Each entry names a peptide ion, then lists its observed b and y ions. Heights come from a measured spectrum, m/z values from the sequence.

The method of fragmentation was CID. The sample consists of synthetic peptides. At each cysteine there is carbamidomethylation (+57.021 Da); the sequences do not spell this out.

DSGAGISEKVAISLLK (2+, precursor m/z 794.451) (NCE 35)
260.088=5% <b3>
260.197=5% <y2>
331.125=3% <b4>
373.281=5% <y3>
388.146=9% <b5>
423.204=1% <b9(2+)>
436.302=2% <y8(2+)>
460.313=23% <y4>
501.230=12% <b6>
508.256=3% <b11(2+)>
544.340=4% <y10(2+)>
573.397=11% <y5>
588.262=7% <b7>
600.882=9% <y11(2+)>
608.314=3% <b13(2+)>
629.392=22% <y12(2+)>
644.434=21% <y6>
664.856=15% <b14(2+)>
664.911=15% <y13(2+)>
693.422=32% <y14(2+)>
717.305=5% <b8>
721.398=2% <b15(2+)>
736.938=100% <y15(2+)>
743.503=19% <y7>
845.400=5% <b9>
871.598=20% <y8>
944.468=16% <b10>
1000.640=16% <y9>
1015.505=12% <b11>
1087.672=79% <y10>
1128.589=21% <b12>
1200.756=7% <y11>
1215.622=6% <b13>
1257.778=13% <y12>
1328.706=12% <b14>
1328.815=12% <y13>
1385.836=1% <y14>
1441.790=16% <b15>

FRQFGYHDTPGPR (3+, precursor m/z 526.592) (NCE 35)
165.100=1% <y3(2+)>
175.119=2% <y1>
213.627=1% <y4(2+)>
264.150=1% <y5(2+)>
272.172=3% <y2>
290.156=1% <b4(2+)>
304.177=7% <b2>
318.666=1% <b5(2+)>
321.664=1% <y6(2+)>
329.193=6% <y3>
390.193=46% <y7(2+)>
400.198=1% <b6(2+)>
426.246=95% <y4>
432.235=4% <b3>
468.727=77% <b7(2+)>
471.725=6% <y8(2+)>
500.236=5% <y9(2+)>
527.294=1% <y5>
573.770=3% <y10(2+)>
576.765=70% <b9(2+)>
579.304=7% <b4>
625.291=3% <b10(2+)>
636.325=15% <b5>
637.799=6% <y11(2+)>
642.321=100% <y6>
653.802=9% <b11(2+)>
702.328=4% <b12(2+)>
779.379=11% <y7>
799.389=78% <b6>
936.448=1% <b7>
942.443=1% <y8>
999.464=1% <y9>
1051.474=1% <b8>
1146.533=1% <y10>
1152.522=1% <b9>

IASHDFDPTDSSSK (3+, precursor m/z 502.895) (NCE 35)
147.113=1% <y1>
185.128=7% <b2>
205.113=1% <b4(2+)>
234.145=2% <y2>
262.122=3% <y5(2+)>
272.160=4% <b3>
321.177=2% <y3>
336.161=3% <b6(2+)>
361.172=100% <y7(2+)>
393.674=98% <b7(2+)>
408.209=9% <y4>
409.219=7% <b4>
418.685=1% <y8(2+)>
442.201=11% <b8(2+)>
492.725=34% <b9(2+)>
523.236=21% <y5>
524.246=9% <b5>
550.238=9% <b10(2+)>
593.754=2% <b11(2+)>
618.262=2% <y11(2+)>
624.284=16% <y6>
637.270=1% <b12(2+)>
661.778=71% <y12(2+)>
671.315=6% <b6>
680.786=6% <b13(2+)>
697.297=32% <y13(2+)>
721.336=45% <y7>
786.342=52% <b7>
836.363=4% <y8>
883.394=1% <b8>
983.432=1% <y9>
984.442=1% <b9>
1098.459=1% <y10>
1099.469=1% <b10>

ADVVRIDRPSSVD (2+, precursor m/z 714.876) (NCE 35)
233.113=1% <y2>
286.140=1% <b3>
320.145=1% <y3>
385.208=1% <b4>
385.214=1% <b7(2+)>
388.183=1% <y7(2+)>
407.177=1% <y4>
463.264=2% <b8(2+)>
504.230=3% <y5>
511.791=1% <b9(2+)>
522.775=1% <y9(2+)>
541.309=5% <b5>
555.307=4% <b10(2+)>
572.309=2% <y10(2+)>
598.823=8% <b11(2+)>
621.844=100% <y11(2+)>
648.357=16% <b12(2+)>
654.393=1% <b6>
660.331=20% <y6>
679.357=2% <y12(2+)>
769.420=23% <b7>
775.358=4% <y7>
888.442=5% <y8>
925.521=2% <b8>
1022.574=1% <b9>
1109.606=1% <b10>
1143.612=1% <y10>
1196.638=1% <b11>
1357.707=1% <y12>